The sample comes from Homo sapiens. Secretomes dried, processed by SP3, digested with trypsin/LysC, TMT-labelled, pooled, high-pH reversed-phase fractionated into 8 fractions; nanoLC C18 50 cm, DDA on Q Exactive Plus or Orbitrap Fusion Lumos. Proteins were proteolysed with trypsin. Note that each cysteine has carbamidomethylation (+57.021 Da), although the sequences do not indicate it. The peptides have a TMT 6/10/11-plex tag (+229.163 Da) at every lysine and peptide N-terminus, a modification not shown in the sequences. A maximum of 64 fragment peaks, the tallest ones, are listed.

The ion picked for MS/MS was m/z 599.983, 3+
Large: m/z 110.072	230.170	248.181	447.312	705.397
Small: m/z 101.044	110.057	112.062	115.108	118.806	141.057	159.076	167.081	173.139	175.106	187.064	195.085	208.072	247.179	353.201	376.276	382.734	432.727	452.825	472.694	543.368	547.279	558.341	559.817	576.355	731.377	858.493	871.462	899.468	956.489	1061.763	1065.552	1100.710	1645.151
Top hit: DADLSPAGHEEAK
Confidence in the match: almost certain
Modifications: only the fixed ones | Chemical formula: C71[13C]8H126N18[15N]2O27 | Share of listed intensity explained: 49% | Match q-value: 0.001
Fragment annotation: 110.07 immonium H, 230.17 tag ion, 353.20 y4(2+), 376.28 y1, 447.31 y2, 547.28 b9(2+), 558.34 y3-H2O, 576.36 y3, 705.40 y4, 731.38 b5, 899.47 b7, 956.49 b8